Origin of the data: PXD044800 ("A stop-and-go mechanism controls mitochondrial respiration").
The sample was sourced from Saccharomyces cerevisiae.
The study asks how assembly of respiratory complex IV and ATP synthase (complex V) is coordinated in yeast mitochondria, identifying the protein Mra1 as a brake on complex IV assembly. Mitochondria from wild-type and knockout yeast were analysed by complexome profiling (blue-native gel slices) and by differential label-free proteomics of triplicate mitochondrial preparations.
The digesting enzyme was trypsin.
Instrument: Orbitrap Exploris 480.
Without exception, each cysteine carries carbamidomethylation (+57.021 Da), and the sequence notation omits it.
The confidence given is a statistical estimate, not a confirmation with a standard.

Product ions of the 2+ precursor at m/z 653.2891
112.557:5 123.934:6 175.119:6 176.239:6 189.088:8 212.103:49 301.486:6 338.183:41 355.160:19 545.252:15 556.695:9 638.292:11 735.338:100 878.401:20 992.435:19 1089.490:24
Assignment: TDPNE[Methyl]PANDYR
Probability correct: 90%
Modified residues: methylation on E5
Elemental formula: C54H80N16O22
Calculated mass: 1304.5633 Da
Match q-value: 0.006
Protein: D-lactate dehydrogenase [cytochrome] 1, mitochondrial (DLD1, P32891)
Precursor neutral mass: 1304.564 Da
Explained peaks:
112.557 5 none
123.934 6 none
175.119 6 y1
176.239 6 none
189.088 8 a2
212.103 49 int PN
301.486 6 none
338.183 41 y2
355.160 19 int PNE[Methyl]
545.252 15 y9 2+
556.695 9 none
638.292 11 y5
735.338 100 y6
878.401 20 y7
992.435 19 y8
1089.490 24 y9